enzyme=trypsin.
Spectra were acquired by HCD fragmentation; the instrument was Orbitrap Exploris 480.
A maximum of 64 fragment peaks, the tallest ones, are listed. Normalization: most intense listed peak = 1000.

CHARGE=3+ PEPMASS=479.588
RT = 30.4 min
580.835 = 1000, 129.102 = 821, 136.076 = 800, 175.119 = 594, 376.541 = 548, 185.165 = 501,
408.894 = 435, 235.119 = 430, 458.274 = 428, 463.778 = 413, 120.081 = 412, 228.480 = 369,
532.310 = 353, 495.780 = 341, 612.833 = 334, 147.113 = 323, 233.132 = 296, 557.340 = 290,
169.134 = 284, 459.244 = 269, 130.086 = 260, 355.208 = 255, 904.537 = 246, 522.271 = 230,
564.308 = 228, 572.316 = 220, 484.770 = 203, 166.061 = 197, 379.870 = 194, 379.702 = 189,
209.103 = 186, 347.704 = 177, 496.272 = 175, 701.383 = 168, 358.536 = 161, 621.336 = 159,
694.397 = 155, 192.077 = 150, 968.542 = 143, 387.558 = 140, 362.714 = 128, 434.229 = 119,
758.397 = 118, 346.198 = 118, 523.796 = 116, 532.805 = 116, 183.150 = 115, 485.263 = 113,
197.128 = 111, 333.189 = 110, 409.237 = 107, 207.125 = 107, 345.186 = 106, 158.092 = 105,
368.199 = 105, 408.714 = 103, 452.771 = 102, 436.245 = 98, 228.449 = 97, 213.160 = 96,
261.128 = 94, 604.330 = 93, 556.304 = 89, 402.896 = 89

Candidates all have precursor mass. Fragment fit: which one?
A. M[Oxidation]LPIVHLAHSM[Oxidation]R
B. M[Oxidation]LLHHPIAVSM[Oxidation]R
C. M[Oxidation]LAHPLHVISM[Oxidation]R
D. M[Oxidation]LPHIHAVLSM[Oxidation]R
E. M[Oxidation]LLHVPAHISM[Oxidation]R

Candidate C. Matched ions (b and y): 2 for A, 2 for B, 10 for C, 5 for D and 3 for E.

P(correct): 99%
Fragment ions: 175.12 [y_1], 522.27 [y_4], 621.34 [y_5], 758.40 [y_6], 379.70 [y_6++], 436.25 [y_7++], 968.54 [y_8], 484.77 [y_8++], 261.13 [b_2], 408.71 [b_7++], 158.09 [y_1-NH3], 345.19 [y_3-CH4SO], 458.27 [y_4-CH4SO], 557.34 [y_5-CH4SO], 694.40 [y_6-CH4SO], 347.70 [y_6-CH4SO++], 904.54 [y_8-CH4SO], 452.77 [y_8-CH4SO++], 197.13 [b_2-CH4SO], 233.13 [a_2]